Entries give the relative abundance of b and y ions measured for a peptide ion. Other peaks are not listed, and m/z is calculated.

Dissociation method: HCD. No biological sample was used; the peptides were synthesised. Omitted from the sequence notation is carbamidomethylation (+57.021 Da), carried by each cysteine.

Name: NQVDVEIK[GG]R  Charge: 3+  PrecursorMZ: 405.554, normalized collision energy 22
175.1190|78.0 = y1
209.1321|5.0 = y2^2+
243.1088|67.0 = b2
265.6741|19.0 = y3^2+
330.1954|12.0 = y4^2+
342.1772|20.0 = b3
379.7296|37.0 = y5^2+
417.2568|86.0 = y2
437.2431|46.0 = y6^2+
457.2041|26.0 = b4
486.7773|62.0 = y7^2+
530.3409|100.0 = y3
550.8066|36.0 = y8^2+
556.2725|31.0 = b5
659.3835|74.0 = y4
685.3151|19.0 = b6
758.4519|19.0 = y5
873.4789|21.0 = y6

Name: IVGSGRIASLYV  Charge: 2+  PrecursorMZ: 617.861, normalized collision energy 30
118.0863|11.0 = y1
213.1598|30.0 = b2
270.1812|3.0 = b3
281.1496|47.0 = y2
421.2481|5.0 = b9^2+
477.7902|3.0 = b10^2+
559.3218|4.0 = b11^2+
570.3358|3.0 = b6
754.4570|10.0 = b8
841.4890|20.0 = b9
878.5094|3.0 = y8
954.5731|85.0 = b10
965.5414|5.0 = y9
1022.5629|100.0 = y10
1117.6365|18.0 = b11
1121.6313|13.0 = y11

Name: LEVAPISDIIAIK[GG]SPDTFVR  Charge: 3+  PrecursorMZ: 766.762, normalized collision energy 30
175.1190|5.0 = y1
243.1339|100.0 = b2
274.1874|1.0 = y2
342.2024|43.0 = b3
367.6952|2.0 = y6^2+
411.2112|2.0 = y7^2+
421.2558|2.0 = y3
510.2922|1.0 = b5
522.3035|10.0 = y4
532.2802|8.0 = y8^2+
588.8222|7.0 = y9^2+
624.3408|4.0 = y10^2+
637.3304|2.0 = y5
680.8828|2.0 = y11^2+
710.4083|24.0 = b7
734.3832|31.0 = y6
737.4248|1.0 = y12^2+
794.9383|2.0 = y13^2+
821.4152|52.0 = y7
825.4352|2.0 = b8
838.4543|7.0 = y14^2+
894.9963|1.0 = y15^2+
938.5193|3.0 = b9
939.5146|2.0 = b17^2+
943.5227|38.0 = y16^2+
979.0413|15.0 = y17^2+
1028.5754|5.0 = y18^2+
1063.5531|40.0 = y8
1093.0968|1.0 = y19^2+
1122.6405|1.0 = b11
1176.6372|19.0 = y9
1247.6743|28.0 = y10
1360.7583|13.0 = y11
1473.8424|2.0 = y12
1588.8694|2.0 = y13
1675.9014|2.0 = y14

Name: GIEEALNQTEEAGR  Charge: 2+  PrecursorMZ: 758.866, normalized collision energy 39
171.1128|46.0 = b2
175.1190|64.0 = y1
232.1404|19.0 = y2
300.1554|24.0 = b3
303.1775|43.0 = y3
429.1980|6.0 = b4
432.2201|28.0 = y4
500.2351|8.0 = b5
561.2627|19.0 = y5
613.3192|4.0 = b6
662.3104|41.0 = y6
790.3690|30.0 = y7
904.4119|100.0 = y8
1017.4960|52.0 = y9
1088.5331|48.0 = y10
1217.5757|13.0 = y11

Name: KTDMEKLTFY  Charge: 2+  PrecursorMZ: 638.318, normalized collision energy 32
182.0812|63.9 = y1
230.1499|25.0 = b2
329.1496|100.0 = y2
345.1768|33.3 = b3
430.1973|11.1 = y3
474.2469|25.0 = b8^2+
476.2173|11.1 = b4
547.7812|19.4 = b9^2+
605.2599|55.5 = b5
671.3763|36.1 = y5
733.3549|66.6 = b6
800.4189|16.7 = y6
846.4390|52.7 = b7
931.4594|27.8 = y7
947.4866|61.1 = b8
1046.4863|33.3 = y8
1094.5551|16.7 = b9
1147.5339|44.4 = y9

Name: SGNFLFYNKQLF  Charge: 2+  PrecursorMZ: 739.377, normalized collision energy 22
145.0608|2.0 = b2
166.0863|22.0 = y1
259.1037|19.0 = b3
279.1703|50.0 = y2
406.1721|32.0 = b4
407.2289|6.0 = y3
519.2562|37.0 = b5
535.3239|11.0 = y4
536.2665|5.0 = b9^2+
600.2958|91.0 = b10^2+
610.3292|2.0 = y9^2+
649.3668|13.0 = y5
656.8379|100.0 = b11^2+
666.3246|24.0 = b6
812.4301|40.0 = y6
829.3879|8.0 = b7
943.4308|5.0 = b8
959.4985|64.0 = y7
1071.5258|12.0 = b9
1072.5826|28.0 = y8
1199.5844|56.0 = b10
1219.6510|6.0 = y9
1312.6685|11.0 = b11

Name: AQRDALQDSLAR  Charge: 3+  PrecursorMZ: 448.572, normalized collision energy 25
175.1190|6.0 = y1
200.1030|3.0 = b2
223.6397|2.0 = y4^2+
236.1192|1.0 = b4^2+
246.1561|16.0 = y2
271.6377|8.0 = b5^2+
328.1797|11.0 = b6^2+
345.1825|7.0 = y6^2+
356.2041|2.0 = b3
359.2401|14.0 = y3
392.2090|8.0 = b7^2+
401.7245|1.0 = y7^2+
446.2722|40.0 = y4
449.7225|6.0 = b8^2+
471.2310|8.0 = b4
493.2385|1.0 = b9^2+
542.2681|56.0 = b5
561.2991|100.0 = y5
572.8071|10.0 = y10^2+
636.8364|4.0 = y11^2+
655.3522|58.0 = b6
689.3577|44.0 = y6
783.4108|5.0 = b7
802.4418|1.0 = y7
898.4377|2.0 = b8

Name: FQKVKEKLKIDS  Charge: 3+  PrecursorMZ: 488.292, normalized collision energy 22
106.0499|4.0 = y1
221.0768|5.0 = y2
276.1343|24.0 = b2
316.2000|2.0 = b5^2+
334.1609|1.0 = y3
352.2211|5.0 = y6^2+
380.7213|2.0 = b6^2+
404.2292|1.0 = b3
416.7424|6.0 = y7^2+
444.7687|10.0 = b7^2+
462.2558|2.0 = y4
480.7899|5.0 = y8^2+
501.3108|2.0 = b8^2+
503.2976|3.0 = b4
530.3240|15.0 = y9^2+
565.3582|5.0 = b9^2+
575.3399|8.0 = y5
594.3715|100.0 = y10^2+
621.9003|11.0 = b10^2+
631.3926|3.0 = b5
658.4008|16.0 = y11^2+
679.4138|12.0 = b11^2+
703.4349|3.0 = y6
832.4775|2.0 = y7